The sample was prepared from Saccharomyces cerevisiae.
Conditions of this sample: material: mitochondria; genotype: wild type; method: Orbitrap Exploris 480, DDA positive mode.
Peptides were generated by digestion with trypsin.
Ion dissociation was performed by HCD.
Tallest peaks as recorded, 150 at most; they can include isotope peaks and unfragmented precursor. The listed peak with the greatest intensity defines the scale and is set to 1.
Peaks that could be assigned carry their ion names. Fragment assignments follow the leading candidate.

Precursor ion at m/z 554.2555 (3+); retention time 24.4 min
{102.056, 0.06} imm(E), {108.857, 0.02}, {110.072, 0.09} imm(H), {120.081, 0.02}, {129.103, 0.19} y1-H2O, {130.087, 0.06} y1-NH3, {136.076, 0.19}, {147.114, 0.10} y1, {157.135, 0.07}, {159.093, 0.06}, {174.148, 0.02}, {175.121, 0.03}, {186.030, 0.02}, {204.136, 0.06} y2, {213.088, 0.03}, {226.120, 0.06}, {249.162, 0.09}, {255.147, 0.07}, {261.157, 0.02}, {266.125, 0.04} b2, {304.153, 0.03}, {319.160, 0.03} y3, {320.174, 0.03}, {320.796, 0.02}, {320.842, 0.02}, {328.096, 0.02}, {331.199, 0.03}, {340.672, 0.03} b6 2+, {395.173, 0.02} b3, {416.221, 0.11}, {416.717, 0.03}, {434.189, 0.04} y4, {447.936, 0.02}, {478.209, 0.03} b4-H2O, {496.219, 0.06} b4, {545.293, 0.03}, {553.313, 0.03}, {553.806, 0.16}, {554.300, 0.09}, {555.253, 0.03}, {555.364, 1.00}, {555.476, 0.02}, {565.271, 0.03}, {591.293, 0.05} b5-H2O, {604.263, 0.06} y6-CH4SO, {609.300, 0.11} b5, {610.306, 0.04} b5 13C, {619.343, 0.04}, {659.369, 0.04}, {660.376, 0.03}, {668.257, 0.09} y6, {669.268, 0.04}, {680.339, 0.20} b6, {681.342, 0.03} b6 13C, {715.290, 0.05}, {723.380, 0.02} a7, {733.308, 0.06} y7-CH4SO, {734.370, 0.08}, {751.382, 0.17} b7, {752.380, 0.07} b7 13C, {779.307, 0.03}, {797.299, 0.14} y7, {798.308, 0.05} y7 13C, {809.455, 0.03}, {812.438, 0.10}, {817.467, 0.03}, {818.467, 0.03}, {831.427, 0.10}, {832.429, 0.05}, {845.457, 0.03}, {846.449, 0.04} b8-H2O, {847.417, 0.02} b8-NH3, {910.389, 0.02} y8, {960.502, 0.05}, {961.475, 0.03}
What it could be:
1. HQETLAAIESM(+15.99)DN(+0.98)GK (99%)
Formula: C67H109N19O28S | Backbone bonds with an ion: 12 of 14 | Residues the ladder does not order: H1-Q2, S10-M11